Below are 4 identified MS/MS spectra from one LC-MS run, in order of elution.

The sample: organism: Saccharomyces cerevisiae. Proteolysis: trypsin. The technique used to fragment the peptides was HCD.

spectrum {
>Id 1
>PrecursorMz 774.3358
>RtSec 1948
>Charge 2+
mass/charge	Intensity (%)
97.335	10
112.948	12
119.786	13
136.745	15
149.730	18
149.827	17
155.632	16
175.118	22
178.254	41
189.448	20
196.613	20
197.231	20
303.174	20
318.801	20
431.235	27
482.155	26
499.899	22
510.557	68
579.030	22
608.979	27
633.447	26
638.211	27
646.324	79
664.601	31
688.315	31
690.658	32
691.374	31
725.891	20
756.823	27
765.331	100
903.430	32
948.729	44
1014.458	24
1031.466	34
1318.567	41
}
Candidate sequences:
1. QTGDDQQESQQQR, 95%
PTMs: none
Elemental formula: C58H94N22O28
Theoretical neutral mass: 1546.6608 Da
Precursor mass error: -2.4 ppm
Share of listed intensity explained: 37%
Cleavages seen: 7 of 12
Peaks accounted for:
ion	m/z
y1	175.118
y2	303.174
y3	431.235
y5	646.324
prec-H2O^2	765.331
y7	903.430
y8-NH3	1014.458
y8	1031.466
y11	1318.567

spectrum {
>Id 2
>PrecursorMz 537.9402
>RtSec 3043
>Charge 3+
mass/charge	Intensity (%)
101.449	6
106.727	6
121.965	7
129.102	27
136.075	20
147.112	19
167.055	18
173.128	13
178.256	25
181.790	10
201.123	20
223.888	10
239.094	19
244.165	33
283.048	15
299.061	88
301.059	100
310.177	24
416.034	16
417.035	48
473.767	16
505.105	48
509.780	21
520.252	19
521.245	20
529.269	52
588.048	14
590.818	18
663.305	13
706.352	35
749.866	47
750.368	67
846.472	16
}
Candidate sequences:
1. LSGC[+71.0371]YAPRPSAGPHK, 90%
Peaks accounted for:
ion	m/z
y1-H2O	129.102
imm(Y)	136.075
y1	147.112
a2	173.128
b2	201.123
y9^2	473.767
y11^2	590.818
y13^2	706.352
y14^2	749.866
y14^2 13C	750.368

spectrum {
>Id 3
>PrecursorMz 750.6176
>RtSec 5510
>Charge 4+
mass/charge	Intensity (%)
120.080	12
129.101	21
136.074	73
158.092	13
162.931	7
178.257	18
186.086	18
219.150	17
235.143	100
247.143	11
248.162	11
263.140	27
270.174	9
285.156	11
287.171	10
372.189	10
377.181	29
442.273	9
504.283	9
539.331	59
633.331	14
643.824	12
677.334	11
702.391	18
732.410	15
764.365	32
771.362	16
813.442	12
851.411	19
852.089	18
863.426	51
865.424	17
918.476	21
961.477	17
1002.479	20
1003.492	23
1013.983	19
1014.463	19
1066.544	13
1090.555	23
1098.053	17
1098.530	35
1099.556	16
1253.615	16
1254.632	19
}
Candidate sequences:
1. YVNAATGKPAPM[Oxidation]ISDDVYNIVMENKDK, 90%
PTMs: oxidation on M12
Elemental formula: C130H207N33O44S2
Theoretical neutral mass: 2998.4416 Da
Precursor mass error: -0.1 ppm
Share of listed intensity explained: 54%
Cleavages seen: 11 of 26
Peaks accounted for:
ion	m/z
y1-H2O	129.101
imm(Y)	136.074
int(NA-CO)	158.092
int(NA)	186.086
a2	235.143
b2	263.140
int(VNA)	285.156
int(TGK)	287.171
int(ENK)	372.189
b3	377.181
y4	504.283
y5	633.331
b7	677.334
y6	764.365
y23^3	851.411
y7	863.426
b17-NH3^2	865.424
y17^2	1013.983
y9	1090.555
y10	1253.615

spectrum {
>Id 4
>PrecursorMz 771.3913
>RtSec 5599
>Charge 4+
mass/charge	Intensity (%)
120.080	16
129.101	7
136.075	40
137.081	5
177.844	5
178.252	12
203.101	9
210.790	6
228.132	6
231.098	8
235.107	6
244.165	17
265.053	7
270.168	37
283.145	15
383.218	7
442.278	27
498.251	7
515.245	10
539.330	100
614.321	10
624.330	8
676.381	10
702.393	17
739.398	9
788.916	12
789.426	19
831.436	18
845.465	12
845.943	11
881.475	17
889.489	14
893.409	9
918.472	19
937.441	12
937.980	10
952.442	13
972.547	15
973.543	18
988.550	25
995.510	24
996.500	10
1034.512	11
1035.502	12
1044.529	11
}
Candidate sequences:
1. SGDAALVKFVPSKPM[+15.9949]C[+71.0371]VEAFSEYPPLGR, 90%
Peaks accounted for:
ion	m/z
imm(F)	120.080
imm(Y)	136.075
int(FS)	235.107
y5^2	270.168
y4	442.278
b6	515.245
y5	539.330
b7	614.321
y6	702.393
y7	831.436
b9	889.489
y8	918.472
b10	988.550